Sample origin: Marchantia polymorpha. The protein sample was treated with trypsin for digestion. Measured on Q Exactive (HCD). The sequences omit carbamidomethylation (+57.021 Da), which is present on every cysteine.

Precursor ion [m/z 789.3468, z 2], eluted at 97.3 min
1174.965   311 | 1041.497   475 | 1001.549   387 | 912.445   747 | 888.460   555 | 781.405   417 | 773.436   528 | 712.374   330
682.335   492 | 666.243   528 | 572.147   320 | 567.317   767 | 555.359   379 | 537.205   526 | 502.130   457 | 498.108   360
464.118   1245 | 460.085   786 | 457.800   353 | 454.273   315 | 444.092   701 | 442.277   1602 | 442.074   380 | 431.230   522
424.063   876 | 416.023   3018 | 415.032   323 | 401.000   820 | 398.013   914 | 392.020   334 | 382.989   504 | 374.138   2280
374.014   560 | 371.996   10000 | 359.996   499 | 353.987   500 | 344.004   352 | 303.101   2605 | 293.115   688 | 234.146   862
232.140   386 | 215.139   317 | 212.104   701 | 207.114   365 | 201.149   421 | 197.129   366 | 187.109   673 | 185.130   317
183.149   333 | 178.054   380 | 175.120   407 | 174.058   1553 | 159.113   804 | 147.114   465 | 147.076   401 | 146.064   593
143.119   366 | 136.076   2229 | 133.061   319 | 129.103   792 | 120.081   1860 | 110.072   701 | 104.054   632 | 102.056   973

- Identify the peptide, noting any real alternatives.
  (ac)-MEAYEMVDSFVSK
Confidence in the match: secure

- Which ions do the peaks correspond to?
  - imm(E), 102.056
- imm(M), 104.054
- imm(F), 120.081
- y1-H2O+, 129.103
- imm(Y), 136.076
- a1+, 146.064
- y1+, 147.114
- b1+, 174.058
- y2+, 234.146
- b2+, 303.101
- b3+, 374.138
- b4+, 537.205
- y5+, 567.317
- b5+, 666.243
- y6+, 682.335
- y7+, 781.405
- y8+, 912.445
- y9+, 1041.497